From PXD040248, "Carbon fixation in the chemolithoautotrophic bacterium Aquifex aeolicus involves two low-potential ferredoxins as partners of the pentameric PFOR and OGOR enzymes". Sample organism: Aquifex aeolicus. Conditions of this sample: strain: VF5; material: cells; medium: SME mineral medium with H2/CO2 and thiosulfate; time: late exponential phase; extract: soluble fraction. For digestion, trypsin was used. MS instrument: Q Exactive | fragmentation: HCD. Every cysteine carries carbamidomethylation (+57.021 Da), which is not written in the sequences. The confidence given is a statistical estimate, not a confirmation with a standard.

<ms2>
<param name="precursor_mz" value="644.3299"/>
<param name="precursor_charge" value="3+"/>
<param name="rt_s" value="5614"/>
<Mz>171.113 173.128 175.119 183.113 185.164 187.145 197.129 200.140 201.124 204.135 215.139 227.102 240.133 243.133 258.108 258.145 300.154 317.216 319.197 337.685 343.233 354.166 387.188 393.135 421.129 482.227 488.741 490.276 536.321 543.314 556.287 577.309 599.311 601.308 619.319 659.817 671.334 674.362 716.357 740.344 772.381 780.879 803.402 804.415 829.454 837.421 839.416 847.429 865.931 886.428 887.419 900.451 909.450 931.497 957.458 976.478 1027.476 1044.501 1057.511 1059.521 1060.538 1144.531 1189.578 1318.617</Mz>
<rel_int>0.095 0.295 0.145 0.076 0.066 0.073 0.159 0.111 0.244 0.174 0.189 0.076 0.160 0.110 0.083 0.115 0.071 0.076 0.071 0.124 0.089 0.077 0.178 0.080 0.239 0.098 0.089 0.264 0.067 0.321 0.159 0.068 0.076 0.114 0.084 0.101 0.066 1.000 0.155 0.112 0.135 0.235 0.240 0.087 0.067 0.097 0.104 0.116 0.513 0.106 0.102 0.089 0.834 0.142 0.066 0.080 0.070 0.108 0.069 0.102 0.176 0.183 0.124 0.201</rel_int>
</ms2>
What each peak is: 171.113 is internal GI, 173.128 is a2, 175.119 is y1, 183.113 is b2-H2O, 201.124 is b2, 215.139 is internal IE-CO, 227.102 is internal EP, 240.133 is b3-H2O, 243.133 is internal IE, 258.145 is b3, 300.154 is internal GIE, 337.685 is y6++, 387.188 is internal EEK, 577.309 is y5, 659.817 is y11++, 674.362 is y6, 716.357 is y12++, 780.879 is y13++, 803.402 is y7, 837.421 is y14++, 865.931 is y15++, 900.451 is y16-H2O++, 909.450 is y16++, 931.497 is y8, 1060.538 is y9, 1189.578 is y10, 1318.617 is y11
Match: ISGIEIEEEKEPPTGFR [99%]
Modified residues: none; Formula: C85H135N21O30; Mass error: -0.3 ppm; Explained intensity: 59%; From protein: Glutamate synthase small subunit gltD (gltD, O67845); Position in protein: 139-155; Organism: Aquifex aeolicus